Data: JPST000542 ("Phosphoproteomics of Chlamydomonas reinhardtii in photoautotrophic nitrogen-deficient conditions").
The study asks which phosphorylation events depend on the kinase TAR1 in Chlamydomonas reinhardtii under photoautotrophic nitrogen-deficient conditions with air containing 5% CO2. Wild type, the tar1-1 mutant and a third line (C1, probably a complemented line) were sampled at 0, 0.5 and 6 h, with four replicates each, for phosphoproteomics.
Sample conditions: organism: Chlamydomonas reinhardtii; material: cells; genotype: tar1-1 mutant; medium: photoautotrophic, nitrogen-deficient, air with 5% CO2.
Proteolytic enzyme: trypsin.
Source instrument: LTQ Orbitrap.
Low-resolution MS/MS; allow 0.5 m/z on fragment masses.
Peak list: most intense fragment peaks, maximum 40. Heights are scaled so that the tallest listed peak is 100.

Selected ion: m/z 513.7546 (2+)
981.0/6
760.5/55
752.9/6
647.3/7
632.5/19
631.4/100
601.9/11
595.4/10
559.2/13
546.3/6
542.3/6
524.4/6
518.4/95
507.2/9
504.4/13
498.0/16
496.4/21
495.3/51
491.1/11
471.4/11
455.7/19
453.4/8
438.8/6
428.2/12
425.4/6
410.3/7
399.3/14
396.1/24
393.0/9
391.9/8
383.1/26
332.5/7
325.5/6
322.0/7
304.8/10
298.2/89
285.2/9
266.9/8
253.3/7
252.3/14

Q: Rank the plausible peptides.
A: S[Phospho]VELPVFR, very strong, 98%

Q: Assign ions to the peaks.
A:
| m/z | ion |
|---|---|
| 322.0 | y2+ |
| 518.4 | y4+ |
| 631.4 | y5+ |
| 760.5 | y6+ |
| 266.9 | b2+ |
| 396.1 | b3+ |
| 298.2 | b3-H3PO4+ |
| 632.5 | y5+ iso1 |

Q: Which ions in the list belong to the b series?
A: b2 and b3.

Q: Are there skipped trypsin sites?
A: Zero missed sites.